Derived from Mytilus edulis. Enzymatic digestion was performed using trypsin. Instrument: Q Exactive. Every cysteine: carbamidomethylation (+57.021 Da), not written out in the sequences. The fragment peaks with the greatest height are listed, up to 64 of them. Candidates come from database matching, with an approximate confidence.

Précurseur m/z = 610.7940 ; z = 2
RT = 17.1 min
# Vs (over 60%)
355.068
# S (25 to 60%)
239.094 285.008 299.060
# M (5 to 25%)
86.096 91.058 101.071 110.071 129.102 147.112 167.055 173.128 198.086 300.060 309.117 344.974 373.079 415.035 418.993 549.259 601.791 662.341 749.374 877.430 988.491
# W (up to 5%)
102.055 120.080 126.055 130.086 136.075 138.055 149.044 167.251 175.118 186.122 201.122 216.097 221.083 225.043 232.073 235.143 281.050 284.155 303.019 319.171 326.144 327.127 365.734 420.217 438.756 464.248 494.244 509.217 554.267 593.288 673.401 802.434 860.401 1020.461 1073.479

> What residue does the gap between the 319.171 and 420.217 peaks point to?
That is a gap of 101.046, so it matches threonine (T) (residue mass 101.048).

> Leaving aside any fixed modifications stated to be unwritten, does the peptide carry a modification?
No, none.

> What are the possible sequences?
QSQQSLETGSR (secure)

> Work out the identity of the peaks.
749.374: y7
86.096: L/I immonium
601.791: precursor-H2O²⁺
549.259: y5
101.071: a1
877.430: y8
198.086: b2-H2O
662.341: y6
420.217: y4
327.127: b3-NH3
175.118: y1
216.097: b2
860.401: y8-NH3
326.144: b3-H2O
102.055: E immonium
319.171: y3
494.244: y9-H2O²⁺

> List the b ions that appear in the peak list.
b2.

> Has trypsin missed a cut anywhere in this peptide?
There are none.